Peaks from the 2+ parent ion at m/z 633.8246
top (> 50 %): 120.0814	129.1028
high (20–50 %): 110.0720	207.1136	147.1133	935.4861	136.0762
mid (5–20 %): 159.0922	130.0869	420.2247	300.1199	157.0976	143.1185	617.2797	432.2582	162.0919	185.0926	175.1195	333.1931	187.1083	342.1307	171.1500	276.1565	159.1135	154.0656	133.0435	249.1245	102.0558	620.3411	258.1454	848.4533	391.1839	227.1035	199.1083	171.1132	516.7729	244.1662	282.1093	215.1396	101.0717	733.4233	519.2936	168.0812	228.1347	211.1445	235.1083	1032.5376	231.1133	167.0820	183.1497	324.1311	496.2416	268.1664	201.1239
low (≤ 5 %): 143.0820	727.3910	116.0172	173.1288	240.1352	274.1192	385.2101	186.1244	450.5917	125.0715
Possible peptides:
#1 FSPSDLTVSWK, probability 0.99
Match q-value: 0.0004; Residues the ladder does not order: F1-S2
Fragment annotation:
120.0814	immonium F
129.1028	y1-H2O
130.0869	y1-NH3
147.1133	y1
159.0922	immonium W
207.1136	a2
235.1083	b2
282.1093	int(PSD-H2O)
300.1199	int(PSD)
333.1931	y2
420.2247	y3
516.7729	y9++
519.2936	y4
620.3411	y5
733.4233	y6
848.4533	y7
935.4861	y8
1032.5376	y9

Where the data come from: The sample was obtained from Equus caballus. Conditions of this sample: material: synovial fluid; extract: native (no depletion). Digestion of the proteins employed trypsin. Acquired on Q Exactive.